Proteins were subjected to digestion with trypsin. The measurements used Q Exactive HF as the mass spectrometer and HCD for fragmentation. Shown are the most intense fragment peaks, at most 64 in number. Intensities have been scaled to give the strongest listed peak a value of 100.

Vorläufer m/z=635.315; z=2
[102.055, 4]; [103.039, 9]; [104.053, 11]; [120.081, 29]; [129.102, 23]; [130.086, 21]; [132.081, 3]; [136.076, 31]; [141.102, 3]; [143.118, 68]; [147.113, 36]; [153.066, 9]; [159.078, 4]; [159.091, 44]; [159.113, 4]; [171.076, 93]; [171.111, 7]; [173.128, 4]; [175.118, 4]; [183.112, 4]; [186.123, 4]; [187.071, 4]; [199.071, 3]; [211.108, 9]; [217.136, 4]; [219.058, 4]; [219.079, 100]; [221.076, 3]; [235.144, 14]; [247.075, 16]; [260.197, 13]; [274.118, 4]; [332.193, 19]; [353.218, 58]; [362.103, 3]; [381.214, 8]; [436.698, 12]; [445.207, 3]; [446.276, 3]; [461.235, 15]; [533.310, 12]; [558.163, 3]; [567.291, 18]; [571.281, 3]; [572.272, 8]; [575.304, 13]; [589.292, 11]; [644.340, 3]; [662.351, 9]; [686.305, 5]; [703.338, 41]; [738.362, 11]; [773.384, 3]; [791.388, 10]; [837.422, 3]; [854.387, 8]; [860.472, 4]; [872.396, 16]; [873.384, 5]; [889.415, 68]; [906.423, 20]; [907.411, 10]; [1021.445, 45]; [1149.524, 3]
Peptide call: [Gln->pyro-Glu]-QVGIWNQEGQK (confidence 0.99)
Modifications: cyclisation to pyroglutamate on the N-terminus
Formula: C56H84N16O18
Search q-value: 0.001
Measured neutral mass: 1268.615 Da
Assigned peaks:
102.06: immonium E
129.10: y1-H2O
130.09: y1-NH3
147.11: y1
159.09: immonium W
183.11: a2
211.11: b2
332.19: y3
353.22: a4
381.21: b4
436.70: y7-NH3++
445.21: y7++
461.24: y4
567.29: b5
571.28: y5-H2O
572.27: y5-NH3
589.29: y5
686.31: y6-NH3
703.34: y6
791.39: b7-H2O
872.40: y7-NH3
889.42: y7